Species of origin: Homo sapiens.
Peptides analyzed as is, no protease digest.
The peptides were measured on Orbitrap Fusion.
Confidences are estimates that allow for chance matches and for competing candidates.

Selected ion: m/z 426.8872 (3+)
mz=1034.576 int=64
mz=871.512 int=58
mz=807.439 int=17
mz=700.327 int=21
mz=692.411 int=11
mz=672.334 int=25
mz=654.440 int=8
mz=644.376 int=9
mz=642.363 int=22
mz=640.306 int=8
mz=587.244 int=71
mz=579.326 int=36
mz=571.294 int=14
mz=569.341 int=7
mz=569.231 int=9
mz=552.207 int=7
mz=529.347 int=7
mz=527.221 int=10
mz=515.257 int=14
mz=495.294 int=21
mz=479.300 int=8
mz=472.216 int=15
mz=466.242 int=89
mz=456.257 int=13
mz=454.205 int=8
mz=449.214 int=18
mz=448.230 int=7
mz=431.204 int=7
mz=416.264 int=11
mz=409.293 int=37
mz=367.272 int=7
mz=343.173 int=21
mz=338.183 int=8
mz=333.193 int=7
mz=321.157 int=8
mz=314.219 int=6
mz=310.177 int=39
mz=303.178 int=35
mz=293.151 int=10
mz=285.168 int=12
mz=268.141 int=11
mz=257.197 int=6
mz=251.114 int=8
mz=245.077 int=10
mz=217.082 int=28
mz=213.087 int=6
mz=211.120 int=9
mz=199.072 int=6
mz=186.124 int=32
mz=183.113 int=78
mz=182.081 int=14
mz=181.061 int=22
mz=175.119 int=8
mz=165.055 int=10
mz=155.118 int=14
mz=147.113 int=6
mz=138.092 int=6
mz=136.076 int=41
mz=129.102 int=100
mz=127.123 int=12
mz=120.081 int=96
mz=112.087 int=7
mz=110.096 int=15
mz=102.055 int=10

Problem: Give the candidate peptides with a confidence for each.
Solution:
  DEARDLIQRY: very strong, 99%

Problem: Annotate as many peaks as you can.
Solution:
m/z 466.242: y3+
m/z 587.244: b5+
m/z 1034.576: y8+
m/z 136.076: immonium Y
m/z 579.326: y4+
m/z 217.082: a2+
m/z 672.334: a6+
m/z 343.173: int. ARD
m/z 700.327: b6+
m/z 449.214: y3-NH3+
m/z 807.439: y6+
m/z 472.216: b4+
m/z 182.081: y1+
m/z 456.257: int. ARDL
m/z 692.411: y5+
m/z 102.055: immonium E
m/z 245.077: b2+
m/z 569.231: b5-H2O+
m/z 454.205: b4-H2O+
m/z 321.157: y2-NH3+
m/z 338.183: y2+
m/z 112.087: immonium R-NH3
m/z 448.230: y3-H2O+

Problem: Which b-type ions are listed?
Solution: b2, b4, b5 and b6.